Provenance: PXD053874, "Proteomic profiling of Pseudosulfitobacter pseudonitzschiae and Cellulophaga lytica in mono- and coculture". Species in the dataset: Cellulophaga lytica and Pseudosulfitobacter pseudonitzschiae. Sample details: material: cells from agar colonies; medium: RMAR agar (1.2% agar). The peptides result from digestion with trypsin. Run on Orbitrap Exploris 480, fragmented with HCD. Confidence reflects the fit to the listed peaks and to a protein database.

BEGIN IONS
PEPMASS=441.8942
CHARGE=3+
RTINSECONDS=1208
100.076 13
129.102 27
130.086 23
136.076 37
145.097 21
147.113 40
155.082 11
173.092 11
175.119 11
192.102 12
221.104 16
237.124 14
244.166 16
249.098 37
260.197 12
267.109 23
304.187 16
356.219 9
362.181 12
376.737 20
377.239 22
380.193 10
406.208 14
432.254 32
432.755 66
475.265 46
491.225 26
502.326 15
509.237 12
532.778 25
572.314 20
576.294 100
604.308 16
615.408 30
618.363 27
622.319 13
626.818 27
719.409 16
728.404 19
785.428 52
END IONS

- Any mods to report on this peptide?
  Nope.

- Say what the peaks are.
  136.076 (immonium Y) | 145.097 (a2) | 155.082 (b2-18) | 173.092 (b2) | 175.119 (y1) | 304.187 (y4(2+)) | 475.265 (y7(2+)) | 532.778 (y8(2+)) | 576.294 (y9(2+)) | 626.818 (y10(2+))

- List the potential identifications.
  ATSDLNDLYRR
How sure: almost certain, 99%
Next best: -

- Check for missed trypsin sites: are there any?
  Yes, 1; the enzyme did not cut after R10.